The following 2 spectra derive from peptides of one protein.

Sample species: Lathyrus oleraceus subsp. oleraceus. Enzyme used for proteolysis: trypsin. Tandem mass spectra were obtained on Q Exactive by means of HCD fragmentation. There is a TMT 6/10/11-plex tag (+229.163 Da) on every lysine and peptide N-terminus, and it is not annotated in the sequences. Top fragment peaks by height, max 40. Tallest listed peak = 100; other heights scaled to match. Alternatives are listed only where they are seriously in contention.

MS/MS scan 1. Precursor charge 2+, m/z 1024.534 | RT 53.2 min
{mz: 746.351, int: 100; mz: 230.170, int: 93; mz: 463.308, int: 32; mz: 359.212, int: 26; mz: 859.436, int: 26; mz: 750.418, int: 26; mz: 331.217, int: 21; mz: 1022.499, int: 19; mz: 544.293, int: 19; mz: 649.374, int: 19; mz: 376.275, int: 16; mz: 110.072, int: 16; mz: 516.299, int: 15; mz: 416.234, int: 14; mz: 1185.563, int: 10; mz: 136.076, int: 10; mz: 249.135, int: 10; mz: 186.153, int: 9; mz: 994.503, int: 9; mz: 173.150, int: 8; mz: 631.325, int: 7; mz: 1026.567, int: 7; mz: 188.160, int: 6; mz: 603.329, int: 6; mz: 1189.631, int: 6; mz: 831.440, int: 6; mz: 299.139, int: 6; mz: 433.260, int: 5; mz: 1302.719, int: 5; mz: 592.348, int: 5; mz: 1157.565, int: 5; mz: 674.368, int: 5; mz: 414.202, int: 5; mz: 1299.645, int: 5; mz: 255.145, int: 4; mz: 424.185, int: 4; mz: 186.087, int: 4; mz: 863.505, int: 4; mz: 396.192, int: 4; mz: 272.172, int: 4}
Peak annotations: 136.08 [Y immonium], 186.09 [int GQ], 230.17 [tag ion], 331.22 [a1], 359.21 [b1], 376.28 [y1], 416.23 [b2], 463.31 [y2], 516.30 [a3], 544.29 [b3], 592.35 [y3], 603.33 [a4], 631.33 [b4], 649.37 [y4], 746.35 [b5], 750.42 [y5], 831.44 [a6], 859.44 [b6], 863.51 [y6], 994.50 [a7], 1022.50 [b7], 1026.57 [y7], 1157.57 [a8], 1185.56 [b8], 1189.63 [y8], 1302.72 [y9]
Plausible peptides:
  EGQSDIYYITGESK	99%

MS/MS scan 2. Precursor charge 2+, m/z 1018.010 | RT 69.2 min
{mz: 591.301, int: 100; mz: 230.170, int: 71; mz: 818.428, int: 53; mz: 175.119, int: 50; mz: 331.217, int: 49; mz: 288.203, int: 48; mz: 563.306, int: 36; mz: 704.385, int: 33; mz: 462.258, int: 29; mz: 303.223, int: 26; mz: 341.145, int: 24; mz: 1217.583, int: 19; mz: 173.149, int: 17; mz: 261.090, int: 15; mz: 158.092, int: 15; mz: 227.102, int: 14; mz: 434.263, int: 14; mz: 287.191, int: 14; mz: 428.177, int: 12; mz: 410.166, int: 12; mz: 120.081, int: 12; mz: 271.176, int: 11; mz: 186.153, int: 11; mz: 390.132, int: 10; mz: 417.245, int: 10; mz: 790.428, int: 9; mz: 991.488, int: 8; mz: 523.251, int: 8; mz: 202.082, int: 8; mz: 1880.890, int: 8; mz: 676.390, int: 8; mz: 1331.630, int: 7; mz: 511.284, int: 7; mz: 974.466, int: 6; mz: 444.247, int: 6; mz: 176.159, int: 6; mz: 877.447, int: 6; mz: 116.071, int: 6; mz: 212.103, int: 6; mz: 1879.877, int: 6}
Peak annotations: 158.09 [y1-NH3], 175.12 [y1], 202.08 [int NS], 212.10 [int NP], 227.10 [int PE], 230.17 [tag ion], 261.09 [int ME], 271.18 [y2-NH3], 288.20 [y2], 303.22 [a1], 331.22 [b1], 341.15 [int NPE], 390.13 [int MEE], 417.25 [y3], 428.18 [int PENS], 434.26 [a2], 444.25 [b2-H2O], 462.26 [b2], 563.31 [a3], 591.30 [b3], 676.39 [a4], 704.39 [b4], 790.43 [a5], 818.43 [b5], 877.45 [y7], 974.47 [y8-NH3], 991.49 [y8], 1217.58 [y10], 1331.63 [y11]
Plausible peptides:
  TMEINPENSIMEELR	99%

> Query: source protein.
Histidine kinase/HSP90-like ATPase domain-containing protein (KIW84_054678, A0A9D5AIS4, Pisum sativum).

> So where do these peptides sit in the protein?
EGQSDIYYITGESK (457-470), TMEINPENSIMEELR (604-618).

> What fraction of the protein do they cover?
Together they cover 29 out of 699 residues (4%).